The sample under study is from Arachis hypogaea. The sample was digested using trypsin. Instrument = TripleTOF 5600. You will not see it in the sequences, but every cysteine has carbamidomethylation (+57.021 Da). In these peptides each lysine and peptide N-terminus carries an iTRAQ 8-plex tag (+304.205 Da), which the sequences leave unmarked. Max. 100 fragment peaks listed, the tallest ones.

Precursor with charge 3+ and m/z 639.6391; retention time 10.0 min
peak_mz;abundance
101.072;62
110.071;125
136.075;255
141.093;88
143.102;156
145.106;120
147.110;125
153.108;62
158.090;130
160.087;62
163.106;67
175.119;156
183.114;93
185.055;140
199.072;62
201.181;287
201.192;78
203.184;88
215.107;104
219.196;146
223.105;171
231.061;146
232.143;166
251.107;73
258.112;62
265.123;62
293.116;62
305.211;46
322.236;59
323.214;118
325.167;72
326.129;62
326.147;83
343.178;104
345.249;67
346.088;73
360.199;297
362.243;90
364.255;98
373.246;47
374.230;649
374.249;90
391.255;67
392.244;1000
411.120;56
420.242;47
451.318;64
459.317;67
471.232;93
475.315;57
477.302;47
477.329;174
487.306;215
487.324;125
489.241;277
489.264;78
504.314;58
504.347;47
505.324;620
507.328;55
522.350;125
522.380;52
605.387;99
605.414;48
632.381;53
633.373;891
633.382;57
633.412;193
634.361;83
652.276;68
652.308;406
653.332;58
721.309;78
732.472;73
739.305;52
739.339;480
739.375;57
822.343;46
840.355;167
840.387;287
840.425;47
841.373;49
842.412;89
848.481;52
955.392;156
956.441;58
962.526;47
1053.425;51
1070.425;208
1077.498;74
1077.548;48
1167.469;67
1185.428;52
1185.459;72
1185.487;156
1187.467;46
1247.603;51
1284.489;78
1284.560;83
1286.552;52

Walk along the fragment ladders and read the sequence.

Neutral precursor mass: 1915.895 Da, from m/z 639.6391 at charge 3+.

y series | from C-terminus | start H2O + H+ (19.018):
y1 175.119: +156.101 = R
y2 232.143: +57.024 = G
y3 360.199: +128.056 = Q
y4 489.241: +129.042 = E
y5 652.308: +163.067 = Y
y6 739.339: +87.031 = S
y7 840.387: +101.048 = T
y9 1070.425: +230.038 = maybe D + D
y10 1185.459: +115.034 = D
The whole peptide (MH+) lies 731.44 above the last y ion, matching an unresolved gap

b ladder, starting at 1.007 for a proton, read from the N-terminus:
b1 392.244: +391.237 = S with the terminal +304.21
b2 505.324: +113.080 = L/I
b3 633.382: +128.058 = Q
b? 1077.548: +444.166 = an unresolved gap

Between the cleavages of b 633.382 and y 1185.459, by the precursor mass: 99.07 = V

Result: SLQVD(230.038 Da)TSYEQGR, incomplete where a mass is shown. Mass does not tell L from I, so L stands for either.

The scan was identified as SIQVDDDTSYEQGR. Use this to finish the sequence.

230.038 = DD (calculated 230.054)
Whole peptide: calculated 1915.907 Da, measured 1915.895.

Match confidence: almost certain
Fragment assignments:
101.072 imm. Q
136.075 imm. Y
158.090 y1-NH3+
175.119 y1+
231.061 DD internal
232.143 y2+
305.211 intact tag
343.178 y3-NH3+
346.088 DDD internal
360.199 y3+
364.255 a1+
392.244 b1+
471.232 y4-H2O+
477.329 a2+
487.324 b2-H2O+
489.241 y4+
505.324 b2+
605.387 a3+
633.382 b3+
652.308 y5+
739.339 y6+
840.387 y7+
962.526 b6+
1053.425 y9-NH3+
1070.425 y9+
1077.548 b7+
1167.469 y10-H2O+
1185.459 y10+
1247.603 b9-H2O+